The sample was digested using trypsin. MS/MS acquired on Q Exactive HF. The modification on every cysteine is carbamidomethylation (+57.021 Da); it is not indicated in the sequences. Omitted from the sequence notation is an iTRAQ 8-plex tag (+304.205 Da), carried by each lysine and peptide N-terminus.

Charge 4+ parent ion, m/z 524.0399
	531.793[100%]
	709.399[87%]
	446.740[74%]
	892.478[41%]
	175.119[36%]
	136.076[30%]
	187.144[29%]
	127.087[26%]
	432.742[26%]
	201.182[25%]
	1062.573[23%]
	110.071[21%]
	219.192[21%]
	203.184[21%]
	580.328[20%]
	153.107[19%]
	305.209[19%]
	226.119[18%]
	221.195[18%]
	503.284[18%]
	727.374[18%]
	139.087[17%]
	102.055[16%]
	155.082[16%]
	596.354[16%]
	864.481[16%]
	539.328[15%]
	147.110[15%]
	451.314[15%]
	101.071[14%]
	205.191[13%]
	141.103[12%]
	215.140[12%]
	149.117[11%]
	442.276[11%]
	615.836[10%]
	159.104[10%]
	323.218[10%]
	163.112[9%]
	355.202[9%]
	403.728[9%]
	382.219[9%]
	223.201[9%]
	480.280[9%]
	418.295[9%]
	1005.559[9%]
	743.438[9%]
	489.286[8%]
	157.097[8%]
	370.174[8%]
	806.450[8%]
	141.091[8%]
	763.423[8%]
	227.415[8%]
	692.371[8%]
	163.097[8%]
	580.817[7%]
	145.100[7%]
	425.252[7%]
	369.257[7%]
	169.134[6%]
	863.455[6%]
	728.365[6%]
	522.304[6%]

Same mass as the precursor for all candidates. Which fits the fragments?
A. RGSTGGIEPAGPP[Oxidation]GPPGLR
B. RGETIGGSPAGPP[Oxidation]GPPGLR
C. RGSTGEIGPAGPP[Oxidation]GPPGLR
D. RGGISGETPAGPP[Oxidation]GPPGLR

C, that is, RGSTGEIGPAGPP[Oxidation]GPPGLR.

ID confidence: 90%
Peak assignments:
ion	m/z
y1	175.119
y4	442.276
y5	539.328
y6	596.354
y7	709.399
y7++	355.202
y8	806.450
y8++	403.728
b5	763.423
b5++	382.219
b6	892.478
b6++	446.740
b7	1005.559
b7++	503.284
b8	1062.573
b8++	531.793
b9++	580.328
b10++	615.836
y4-NH3	425.252
y5-NH3	522.304
y7-NH3	692.371
a6	864.481
int. GP-CO	127.087
int. GP	155.082
int. GPA	226.119
immonium E	102.055
cleaved tag	305.209